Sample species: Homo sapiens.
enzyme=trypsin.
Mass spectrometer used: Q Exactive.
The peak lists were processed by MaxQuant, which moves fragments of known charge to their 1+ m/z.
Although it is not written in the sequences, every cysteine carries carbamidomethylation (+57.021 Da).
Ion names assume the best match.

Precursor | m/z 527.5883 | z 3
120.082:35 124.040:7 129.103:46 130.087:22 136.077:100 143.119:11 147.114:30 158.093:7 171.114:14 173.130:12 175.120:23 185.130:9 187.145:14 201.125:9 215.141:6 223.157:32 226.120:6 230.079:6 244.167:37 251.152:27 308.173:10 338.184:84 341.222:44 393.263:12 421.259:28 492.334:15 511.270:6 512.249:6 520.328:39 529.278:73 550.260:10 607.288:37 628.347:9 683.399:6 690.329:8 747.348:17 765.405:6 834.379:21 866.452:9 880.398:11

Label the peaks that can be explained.
175.120 y1, 338.184 y2, 550.260 y4, 607.288 y5, 251.152 b2, 308.173 b3, 421.259 b4, 520.328 b5, 683.399 b6, 158.093 y1-NH3, 690.329 y6-CH4SO, 747.348 y7-CH4SO, 834.379 y8-CH4SO, 223.157 a2, 393.263 a4, 492.334 a5, 143.119 internal IG-CO, 171.114 internal IG, 136.077 Imm-Y

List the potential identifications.
HIGLVYSGM(+15.99)GPDYR (prob. 99%)

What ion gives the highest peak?
The ion at m/z 136.077 is Imm-Y, corresponding to the immonium ion of tyrosine.

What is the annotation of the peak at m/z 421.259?
The ion b4 gives the peak at m/z 421.259; it corresponds to the first 4 residues (HIGL), charge 1+.

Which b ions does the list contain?
b2, b3, b4, b5 and b6.